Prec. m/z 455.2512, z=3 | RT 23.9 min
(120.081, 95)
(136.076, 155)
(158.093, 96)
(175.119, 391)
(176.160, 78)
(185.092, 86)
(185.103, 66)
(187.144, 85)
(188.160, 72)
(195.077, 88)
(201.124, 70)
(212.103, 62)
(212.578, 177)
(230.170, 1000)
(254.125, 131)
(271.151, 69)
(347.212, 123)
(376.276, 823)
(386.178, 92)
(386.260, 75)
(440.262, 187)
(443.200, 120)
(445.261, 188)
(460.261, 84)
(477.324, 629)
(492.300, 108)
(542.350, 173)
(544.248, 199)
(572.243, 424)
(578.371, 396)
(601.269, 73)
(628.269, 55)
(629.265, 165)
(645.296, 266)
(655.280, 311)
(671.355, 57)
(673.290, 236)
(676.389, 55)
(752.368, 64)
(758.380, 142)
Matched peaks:
- 376.28: y1
- 477.32: y2
- 578.37: y3
- 271.15: b2
- 386.18: b3
- 443.20: b4
- 572.24: b5
- 673.29: b6
- 254.13: b2-NH3
- 655.28: b6-H2O
- 544.25: a5
- 645.30: a6
- 230.17: whole tag
Peptide candidates:
1. NRDGETLTTK(tmt), probability 99%
Modified residues: a TMT 6/10/11-plex tag on K10
Cleavages seen: 8 of 9
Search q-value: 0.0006
Organism: Mus musculus
Residues whose order the peaks leave open: N1-R2

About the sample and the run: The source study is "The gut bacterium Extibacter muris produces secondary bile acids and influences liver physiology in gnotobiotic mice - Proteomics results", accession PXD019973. Species: Mus musculus. The sample: material: liver. The protein sample was treated with trypsin for digestion. MS instrument: Q Exactive HF.